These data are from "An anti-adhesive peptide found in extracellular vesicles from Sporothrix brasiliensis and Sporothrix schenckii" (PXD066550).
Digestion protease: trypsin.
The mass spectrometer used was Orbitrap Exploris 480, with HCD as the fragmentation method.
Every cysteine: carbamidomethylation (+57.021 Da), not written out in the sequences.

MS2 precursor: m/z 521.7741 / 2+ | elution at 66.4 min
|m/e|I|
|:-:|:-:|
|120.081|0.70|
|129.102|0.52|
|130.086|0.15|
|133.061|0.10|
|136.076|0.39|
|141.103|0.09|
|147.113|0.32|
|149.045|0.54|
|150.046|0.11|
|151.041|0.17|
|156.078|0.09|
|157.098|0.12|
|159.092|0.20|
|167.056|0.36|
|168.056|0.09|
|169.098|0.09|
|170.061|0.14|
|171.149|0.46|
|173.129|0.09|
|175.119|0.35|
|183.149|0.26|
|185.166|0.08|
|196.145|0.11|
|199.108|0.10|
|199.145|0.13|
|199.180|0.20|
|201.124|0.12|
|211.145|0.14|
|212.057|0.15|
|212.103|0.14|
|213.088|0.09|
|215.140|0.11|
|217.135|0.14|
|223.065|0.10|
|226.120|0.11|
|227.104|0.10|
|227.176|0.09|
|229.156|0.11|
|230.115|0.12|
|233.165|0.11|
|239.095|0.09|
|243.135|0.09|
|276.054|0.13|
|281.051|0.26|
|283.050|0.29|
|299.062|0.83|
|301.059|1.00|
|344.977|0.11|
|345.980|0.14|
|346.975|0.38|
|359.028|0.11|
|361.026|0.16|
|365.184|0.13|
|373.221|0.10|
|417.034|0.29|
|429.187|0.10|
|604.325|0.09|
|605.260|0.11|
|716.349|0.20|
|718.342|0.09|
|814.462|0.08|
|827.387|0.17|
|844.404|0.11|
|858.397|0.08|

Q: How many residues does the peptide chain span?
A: Number of residues: 9.

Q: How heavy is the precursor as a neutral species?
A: 1041.534 Da, where the mass equals 2 times (m/z − 1.00728).

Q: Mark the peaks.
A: 147.113 -> y1 +K, 365.184 -> y3 +SM, 716.349 -> y6 +GFF, 844.404 -> y7 +Q, 199.145 -> b2 +VV, 129.102 -> y1-H2O, 130.086 -> y1-NH3, 827.387 -> y7-NH3, 171.149 -> a2, 120.081 -> F immonium

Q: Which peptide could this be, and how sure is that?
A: {"VVQGFFSMK": "near certain, 98%"}

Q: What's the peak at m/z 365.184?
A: Ion y3 is the peak at m/z 365.184: the last 3 residues (SMK), charge 1+.

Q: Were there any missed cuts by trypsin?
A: Zero.

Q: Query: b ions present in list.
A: b2.